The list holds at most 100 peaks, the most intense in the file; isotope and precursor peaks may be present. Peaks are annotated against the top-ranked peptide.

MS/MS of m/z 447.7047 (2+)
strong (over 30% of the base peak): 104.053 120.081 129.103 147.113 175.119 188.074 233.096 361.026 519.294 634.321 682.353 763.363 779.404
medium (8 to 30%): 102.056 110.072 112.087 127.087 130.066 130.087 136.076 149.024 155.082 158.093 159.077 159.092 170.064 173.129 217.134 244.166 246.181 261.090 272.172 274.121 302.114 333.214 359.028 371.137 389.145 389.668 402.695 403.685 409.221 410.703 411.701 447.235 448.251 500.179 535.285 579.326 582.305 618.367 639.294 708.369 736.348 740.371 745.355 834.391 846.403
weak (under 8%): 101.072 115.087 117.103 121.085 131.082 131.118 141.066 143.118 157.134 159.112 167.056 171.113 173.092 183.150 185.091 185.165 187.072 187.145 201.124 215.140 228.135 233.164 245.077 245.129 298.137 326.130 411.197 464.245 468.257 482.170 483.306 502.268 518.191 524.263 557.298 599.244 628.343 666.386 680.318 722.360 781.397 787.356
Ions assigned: 147.113 is y1 +K, 246.181 is y2 +V, 333.214 is y3 +S, 519.294 is y4 +W, 634.321 is y5 +D, 763.363 is y6 +E, 261.090 is b2 +ME, 129.103 is y1-H2O, 130.087 is y1-NH3, 502.268 is y4-NH3, 745.355 is y6-H2O, 233.096 is a2, 371.137 is internal DWS-H2O, 389.145 is internal DWS, 518.191 is internal EDWS, 102.056 is imm E, 104.053 is imm M, 159.092 is imm W
Ranking:
  MEDWSVK [high]
Theoretical neutral mass: 893.3953 Da; Error: -0.5 ppm; Backbone bonds with an ion: 6 of 6; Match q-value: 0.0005; Protein's organism: Trypanosoma brucei; Measured neutral mass: 893.395 Da; Order taken from the database: none

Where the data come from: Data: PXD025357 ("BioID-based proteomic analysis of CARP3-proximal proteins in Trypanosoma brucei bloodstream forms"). Sample source (organism): Trypanosoma brucei. Conditions of this sample: material: cells; time: bloodstream form. Digestion enzyme: trypsin. The data come from Q Exactive. Charge deconvolution was applied to those fragments whose charge was readable.